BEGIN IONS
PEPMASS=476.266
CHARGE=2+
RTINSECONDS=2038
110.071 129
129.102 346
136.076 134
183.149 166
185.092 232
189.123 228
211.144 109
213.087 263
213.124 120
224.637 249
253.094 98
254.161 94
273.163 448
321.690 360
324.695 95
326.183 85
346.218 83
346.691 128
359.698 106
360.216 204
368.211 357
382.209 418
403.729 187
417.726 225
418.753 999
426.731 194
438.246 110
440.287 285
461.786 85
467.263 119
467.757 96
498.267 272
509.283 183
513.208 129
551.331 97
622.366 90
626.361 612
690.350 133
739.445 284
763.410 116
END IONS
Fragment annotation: {"y2": 189.123, "y3": 326.183, "y5": 498.267, "y7": 739.445, "y8++": 418.753, "b2": 213.087, "b7": 763.410, "b7++": 382.209, "b8++": 417.726, "a2": 185.092, "prec-H2O++": 467.263, "prec-NH3++": 467.757, "int. PL-CO": 183.149, "int. PL": 211.144, "int. KATH": 438.246, "imm(H)": 110.071}
Proposed sequence: DPLKATHAV
Assignment confidence: 99%
Other contenders: -
Calculated monoisotopic mass: 950.5185 Da; Matched intensity: 44%; Bond coverage: 6 of 8; Taxon: Homo sapiens; Stretches of unproven order: L3-K4, A5-T6

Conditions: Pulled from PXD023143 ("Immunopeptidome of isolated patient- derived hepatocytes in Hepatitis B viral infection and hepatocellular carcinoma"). The sample was prepared from Homo sapiens. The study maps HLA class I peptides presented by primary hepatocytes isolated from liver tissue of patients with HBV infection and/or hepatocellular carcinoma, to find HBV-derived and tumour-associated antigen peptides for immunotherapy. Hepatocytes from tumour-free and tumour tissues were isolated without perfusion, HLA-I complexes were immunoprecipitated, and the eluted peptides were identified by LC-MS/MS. The sample: extract: HLA-I bound peptides (immunoprecipitation). Measurement was carried out with no protease digestion. Spectra from Orbitrap Fusion Lumos, fragmentation method HCD.